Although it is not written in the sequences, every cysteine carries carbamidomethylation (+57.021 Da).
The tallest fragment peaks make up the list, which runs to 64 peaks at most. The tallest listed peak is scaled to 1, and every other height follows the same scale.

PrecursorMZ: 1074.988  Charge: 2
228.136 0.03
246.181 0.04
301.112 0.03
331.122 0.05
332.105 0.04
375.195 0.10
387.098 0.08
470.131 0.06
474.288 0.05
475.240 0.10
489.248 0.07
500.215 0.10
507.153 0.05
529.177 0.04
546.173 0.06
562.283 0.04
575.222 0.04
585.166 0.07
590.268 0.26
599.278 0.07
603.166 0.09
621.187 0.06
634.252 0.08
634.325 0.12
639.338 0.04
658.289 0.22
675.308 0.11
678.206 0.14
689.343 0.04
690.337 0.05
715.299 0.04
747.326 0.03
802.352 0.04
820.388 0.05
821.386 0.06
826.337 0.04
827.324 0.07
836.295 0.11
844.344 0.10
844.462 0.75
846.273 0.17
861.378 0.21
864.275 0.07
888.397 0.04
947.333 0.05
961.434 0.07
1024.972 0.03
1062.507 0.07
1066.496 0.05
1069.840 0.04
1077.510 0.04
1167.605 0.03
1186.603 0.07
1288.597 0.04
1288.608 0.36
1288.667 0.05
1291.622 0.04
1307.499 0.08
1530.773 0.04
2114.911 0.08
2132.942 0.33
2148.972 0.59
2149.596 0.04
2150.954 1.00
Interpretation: LNFNGEGEPEELMVDNWR
How sure: 99%
Elemental formula: C93H137N25O32S; Cleavages seen: 11 of 17; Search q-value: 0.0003; From protein: Carbonic anhydrase 2 (CA2, P00918); Position in protein: 228-245; Species: Homo sapiens; Order not shown by the fragments: L1-N2, G7-E8, P9-E10, E11-L12, N16-R18
Identified fragments: 2148.972 (precursor); 590.268 (y4); 658.289 (b6-NH3); 861.378 (b8); 675.308 (b6); 475.240 (y3); 844.344 (b8-NH3); 375.195 (b3); 961.434 (y16^2); 489.248 (b4); 1062.507 (y8); 820.388 (y6); 715.299 (b7-NH3); 689.343 (y5); 1288.597 (y10); 802.352 (y13^2); 228.136 (b2)

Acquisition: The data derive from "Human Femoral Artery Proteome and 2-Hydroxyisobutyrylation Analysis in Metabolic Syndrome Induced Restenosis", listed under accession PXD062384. The sample was prepared from Homo sapiens. The peptides result from digestion with trypsin. The data come from timsTOF Pro. Charge deconvolution was applied to those fragments whose charge was readable.